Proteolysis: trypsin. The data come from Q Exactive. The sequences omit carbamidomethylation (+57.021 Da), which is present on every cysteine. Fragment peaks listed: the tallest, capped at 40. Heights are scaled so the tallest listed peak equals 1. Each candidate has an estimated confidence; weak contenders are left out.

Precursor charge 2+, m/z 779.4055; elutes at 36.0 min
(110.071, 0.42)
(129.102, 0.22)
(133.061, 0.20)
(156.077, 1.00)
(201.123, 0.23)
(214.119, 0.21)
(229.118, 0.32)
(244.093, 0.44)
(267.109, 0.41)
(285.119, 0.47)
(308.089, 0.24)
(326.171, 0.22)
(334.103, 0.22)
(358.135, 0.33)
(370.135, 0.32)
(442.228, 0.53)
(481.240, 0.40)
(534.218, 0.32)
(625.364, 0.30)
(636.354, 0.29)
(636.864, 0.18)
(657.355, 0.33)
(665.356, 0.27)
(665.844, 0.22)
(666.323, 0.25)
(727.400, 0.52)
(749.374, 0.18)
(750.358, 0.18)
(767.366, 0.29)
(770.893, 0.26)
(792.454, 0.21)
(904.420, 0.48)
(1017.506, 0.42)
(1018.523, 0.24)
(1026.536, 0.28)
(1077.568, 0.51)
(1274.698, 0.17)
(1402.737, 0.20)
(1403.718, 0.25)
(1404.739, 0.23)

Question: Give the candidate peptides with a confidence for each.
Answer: VEVNVIHTANPVEH
How sure: 99%

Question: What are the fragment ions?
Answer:
110.071: Imm-H
156.077: y_1
201.123: a_2
214.119: internal VN
229.118: b_2
267.109: y_2-H2O
285.119: y_2
326.171: internal PVE
442.228: b_4
481.240: y_4
665.356: y_12 2+
666.323: y_6
767.366: y_7
770.893: prec-NH3 2+
904.420: y_8
1017.506: y_9
1077.568: b_10
1402.737: b_13